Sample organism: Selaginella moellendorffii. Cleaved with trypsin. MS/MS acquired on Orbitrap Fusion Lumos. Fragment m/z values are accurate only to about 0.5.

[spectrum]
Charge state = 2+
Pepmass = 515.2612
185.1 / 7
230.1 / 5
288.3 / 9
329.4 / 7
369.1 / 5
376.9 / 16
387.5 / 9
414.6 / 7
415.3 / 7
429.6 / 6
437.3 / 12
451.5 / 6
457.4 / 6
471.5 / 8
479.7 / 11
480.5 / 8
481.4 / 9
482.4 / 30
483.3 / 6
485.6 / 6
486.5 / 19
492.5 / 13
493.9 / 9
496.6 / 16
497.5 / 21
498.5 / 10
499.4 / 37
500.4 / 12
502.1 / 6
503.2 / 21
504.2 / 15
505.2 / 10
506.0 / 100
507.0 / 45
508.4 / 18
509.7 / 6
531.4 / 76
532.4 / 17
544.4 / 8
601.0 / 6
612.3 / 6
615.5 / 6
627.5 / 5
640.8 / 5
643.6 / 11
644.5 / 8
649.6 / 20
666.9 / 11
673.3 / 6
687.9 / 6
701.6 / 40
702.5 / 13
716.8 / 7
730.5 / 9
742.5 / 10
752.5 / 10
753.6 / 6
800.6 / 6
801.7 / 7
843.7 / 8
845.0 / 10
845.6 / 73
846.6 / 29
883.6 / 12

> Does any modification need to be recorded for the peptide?
No, none.

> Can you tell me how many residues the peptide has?
The peptide is 10 residues long.

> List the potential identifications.
DNVGLPGMAR
Match probability: 0.99

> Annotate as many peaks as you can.
506.0 (precursor-H2O++) | 531.4 (y5) | 701.6 (y7) | 499.4 (b5) | 482.4 (b5-NH3) | 532.4 (y5 iso1) | 702.5 (y7 iso1) | 500.4 (b5 iso1) | 481.4 (b5-H2O) | 329.4 (b3) | 800.6 (y8) | 483.3 (b5-NH3 iso1) | 230.1 (b2) | 627.5 (y6-NH3)